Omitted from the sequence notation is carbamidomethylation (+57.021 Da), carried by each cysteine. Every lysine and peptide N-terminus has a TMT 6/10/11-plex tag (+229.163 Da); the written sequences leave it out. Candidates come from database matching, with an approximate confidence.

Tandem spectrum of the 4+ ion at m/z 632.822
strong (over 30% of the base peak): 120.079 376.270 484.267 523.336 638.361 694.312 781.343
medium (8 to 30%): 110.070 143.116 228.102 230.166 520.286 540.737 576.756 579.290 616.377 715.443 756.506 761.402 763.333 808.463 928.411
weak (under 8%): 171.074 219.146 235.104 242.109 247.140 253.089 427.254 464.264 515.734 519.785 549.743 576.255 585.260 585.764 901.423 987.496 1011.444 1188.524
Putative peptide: YADDSFTSAFVSTVGIDFK [99%]
Calculated monoisotopic mass: 2527.2888 Da; Bond coverage: 9 of 18; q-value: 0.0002; Order taken from the database: Y1-A2, T7-V14, G15-I16
What each peak is:
* 120.08 = immonium F
* 638.36 = y3
* 781.34 = b5
* 523.34 = y2
* 376.27 = y1
* 694.31 = b4
* 230.17 = intact tag
* 763.33 = b5-H2O
* 808.46 = y5
* 928.41 = b6
* 579.29 = b3
* 219.15 = internal FV-CO
* 1011.44 = b7-H2O
* 464.26 = b2
* 235.10 = internal SF
* 247.14 = internal FV

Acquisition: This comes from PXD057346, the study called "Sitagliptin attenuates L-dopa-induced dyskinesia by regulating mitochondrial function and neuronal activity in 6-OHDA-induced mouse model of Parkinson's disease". Taxonomy: Mus musculus. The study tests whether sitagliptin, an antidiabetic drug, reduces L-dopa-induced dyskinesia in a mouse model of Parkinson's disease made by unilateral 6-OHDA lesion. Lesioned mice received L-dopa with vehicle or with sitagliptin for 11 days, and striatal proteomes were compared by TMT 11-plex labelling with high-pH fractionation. Sample details: run type: fraction series; material: striatum; mixed conditions: vehicle + L-dopa and sitagliptin + L-dopa; fraction: fraction 09. Digestion of the proteins employed trypsin. Fragment spectra were generated by HCD and measured on Orbitrap Exploris 240.